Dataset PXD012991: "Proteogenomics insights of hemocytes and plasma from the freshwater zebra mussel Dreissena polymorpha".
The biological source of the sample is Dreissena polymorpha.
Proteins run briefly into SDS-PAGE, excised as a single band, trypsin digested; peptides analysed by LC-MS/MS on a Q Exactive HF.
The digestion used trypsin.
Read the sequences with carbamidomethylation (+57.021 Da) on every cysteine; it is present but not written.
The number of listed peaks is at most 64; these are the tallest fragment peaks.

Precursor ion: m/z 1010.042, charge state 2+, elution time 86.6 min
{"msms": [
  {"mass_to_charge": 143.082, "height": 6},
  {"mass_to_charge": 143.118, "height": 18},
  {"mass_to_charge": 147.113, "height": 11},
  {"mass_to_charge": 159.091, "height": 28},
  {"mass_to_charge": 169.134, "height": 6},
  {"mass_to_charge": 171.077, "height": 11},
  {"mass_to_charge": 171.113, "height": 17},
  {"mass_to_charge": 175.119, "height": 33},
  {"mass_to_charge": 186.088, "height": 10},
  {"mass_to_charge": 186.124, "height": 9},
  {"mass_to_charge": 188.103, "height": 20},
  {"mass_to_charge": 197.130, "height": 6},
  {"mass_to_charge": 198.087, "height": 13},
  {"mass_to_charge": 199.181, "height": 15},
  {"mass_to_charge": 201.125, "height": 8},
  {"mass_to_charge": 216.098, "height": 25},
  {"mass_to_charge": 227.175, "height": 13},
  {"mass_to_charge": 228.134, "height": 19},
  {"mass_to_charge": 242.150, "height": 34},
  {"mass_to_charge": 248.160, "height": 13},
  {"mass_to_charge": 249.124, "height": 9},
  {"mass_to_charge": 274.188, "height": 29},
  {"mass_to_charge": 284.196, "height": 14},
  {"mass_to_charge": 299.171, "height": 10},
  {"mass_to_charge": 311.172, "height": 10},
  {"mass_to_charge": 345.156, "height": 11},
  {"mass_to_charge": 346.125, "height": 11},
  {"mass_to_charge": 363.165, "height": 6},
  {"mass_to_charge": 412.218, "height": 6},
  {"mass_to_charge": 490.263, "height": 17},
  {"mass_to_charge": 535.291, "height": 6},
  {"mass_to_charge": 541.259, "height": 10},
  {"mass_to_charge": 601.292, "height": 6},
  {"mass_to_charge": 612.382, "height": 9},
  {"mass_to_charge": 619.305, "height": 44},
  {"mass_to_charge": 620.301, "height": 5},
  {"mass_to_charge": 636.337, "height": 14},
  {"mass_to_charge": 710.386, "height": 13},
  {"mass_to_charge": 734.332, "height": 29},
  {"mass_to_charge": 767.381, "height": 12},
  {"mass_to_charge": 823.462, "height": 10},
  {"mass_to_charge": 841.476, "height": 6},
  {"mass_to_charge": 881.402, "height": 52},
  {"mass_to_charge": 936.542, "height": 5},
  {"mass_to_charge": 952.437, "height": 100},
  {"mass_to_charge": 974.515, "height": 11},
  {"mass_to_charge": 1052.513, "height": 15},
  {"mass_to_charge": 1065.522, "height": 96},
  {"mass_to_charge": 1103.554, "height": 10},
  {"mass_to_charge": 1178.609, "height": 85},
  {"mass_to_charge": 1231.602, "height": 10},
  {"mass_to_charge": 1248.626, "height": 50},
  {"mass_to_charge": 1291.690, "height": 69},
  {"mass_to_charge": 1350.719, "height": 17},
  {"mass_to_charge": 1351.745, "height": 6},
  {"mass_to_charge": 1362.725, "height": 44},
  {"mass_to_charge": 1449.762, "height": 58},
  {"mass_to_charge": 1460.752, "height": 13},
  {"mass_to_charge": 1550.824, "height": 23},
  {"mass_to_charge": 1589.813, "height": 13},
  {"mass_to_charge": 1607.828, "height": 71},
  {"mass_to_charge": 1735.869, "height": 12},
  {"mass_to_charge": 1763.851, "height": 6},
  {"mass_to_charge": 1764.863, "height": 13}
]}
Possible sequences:
  GILQGTSALLLAFDESEVR | 0.99
Theoretical neutral mass: 2018.0684 Da
Share of listed intensity explained: 69%
Bond coverage: 16 of 18
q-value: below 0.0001
From protein: Vinculin (DPMN_012852, A0A9D4N7T8)
Organism: Dreissena polymorpha
Stretches of unproven order: G1-I2, S16-E17
What each peak is:
m/z 952.437: y(8)
m/z 1065.522: y(9)
m/z 1178.609: y(10)
m/z 1607.828: y(15)
m/z 1291.690: y(11)
m/z 1449.762: y(13)
m/z 881.402: y(7)
m/z 1362.725: y(12)
m/z 619.305: y(5)
m/z 242.150: int LQ
m/z 175.119: y(1)
m/z 274.188: y(2)
m/z 734.332: y(6)
m/z 1550.824: y(14)
m/z 143.118: a(2)
m/z 171.113: b(2)
m/z 490.263: y(4)
m/z 199.181: int IL-CO
m/z 284.196: b(3)
m/z 1589.813: y(15)-H2O
m/z 710.386: b(8)-H2O
m/z 227.175: int IL
m/z 1735.869: y(16)
m/z 346.125: int ESE
m/z 186.088: int QG
m/z 823.462: b(9)-H2O
m/z 299.171: int LQG
m/z 601.292: y(5)-H2O
m/z 841.476: b(9)
m/z 936.542: b(10)-H2O